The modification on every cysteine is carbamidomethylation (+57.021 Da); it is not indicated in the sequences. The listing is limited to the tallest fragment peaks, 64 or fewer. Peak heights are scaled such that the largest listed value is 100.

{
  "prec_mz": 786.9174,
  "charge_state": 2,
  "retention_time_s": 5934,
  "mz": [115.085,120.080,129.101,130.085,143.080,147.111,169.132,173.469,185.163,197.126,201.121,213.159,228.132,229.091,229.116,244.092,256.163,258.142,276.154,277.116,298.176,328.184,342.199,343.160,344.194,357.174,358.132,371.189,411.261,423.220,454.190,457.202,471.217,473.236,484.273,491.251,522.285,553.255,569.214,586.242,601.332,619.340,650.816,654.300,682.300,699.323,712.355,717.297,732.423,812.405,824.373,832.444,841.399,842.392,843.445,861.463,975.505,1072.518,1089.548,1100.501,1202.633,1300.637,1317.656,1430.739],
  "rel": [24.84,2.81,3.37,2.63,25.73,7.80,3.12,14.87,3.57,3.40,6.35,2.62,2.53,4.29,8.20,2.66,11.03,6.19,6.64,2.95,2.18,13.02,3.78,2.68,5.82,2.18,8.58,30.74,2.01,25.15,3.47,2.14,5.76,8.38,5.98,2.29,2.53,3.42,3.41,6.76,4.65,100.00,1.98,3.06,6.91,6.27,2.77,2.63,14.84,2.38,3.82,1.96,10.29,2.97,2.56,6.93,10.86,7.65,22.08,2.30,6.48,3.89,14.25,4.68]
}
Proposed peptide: [Carbamyl]-VIDLNNEIPVFEK
Chance of being right: 85%
Alternatives: none found
Modified residues: carbamylation on the N-terminus
Elemental formula: C71H113N17O23
Precursor error: +0.5 ppm
Matched intensity: 83%
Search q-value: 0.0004
Residues whose order the peaks leave open: none
Peak identities: 619.340 (y5+) | 371.189 (b3+) | 143.080 (b1+) | 423.220 (y3+) | 115.085 (a1+) | 1089.548 (y9+) | 732.423 (y6+) | 1317.656 (y11+) | 256.163 (b2+) | 975.505 (y8+) | 841.399 (b7+) | 358.132 (internal NNE) | 473.236 (internal PVFE) | 229.116 (internal ID) | 147.111 (y1+) | 1072.518 (y9-NH3+) | 861.463 (y7+) | 276.154 (y2+) | 1202.633 (y10+) | 201.121 (internal ID-CO) | 258.142 (y2-H2O+) | 484.273 (b4+) | 344.194 (internal PVF) | 471.217 (internal LNNE) | 1430.739 (y12+) | 601.332 (y5-H2O+) | 229.091 (internal NN) | 1300.637 (y11-NH3+) | 824.373 (b7-NH3+) | 342.199 (internal IDL) | 197.126 (internal PV) | 129.101 (y1-H2O+) | 169.132 (internal PV-CO) | 277.116 (internal FE) | 120.080 (imm. F) | 712.355 (b6+) | 343.160 (internal DLN) | 244.092 (internal NE) | 130.085 (y1-NH3+) | 228.132 (internal LN) | 522.285 (y4+) | 357.174 (internal NEI) | 457.202 (internal DLNN) | 650.816 (y11-NH3++)

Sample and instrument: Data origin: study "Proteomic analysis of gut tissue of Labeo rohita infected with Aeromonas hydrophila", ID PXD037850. The material is from Labeo rohita. Recorded for this sample: material: intestine tissue; treatment: vehicle (PBS injection); time: 48 hours post infection. Enzyme used for proteolysis: trypsin. Data were collected with HCD fragmentation on Orbitrap Fusion.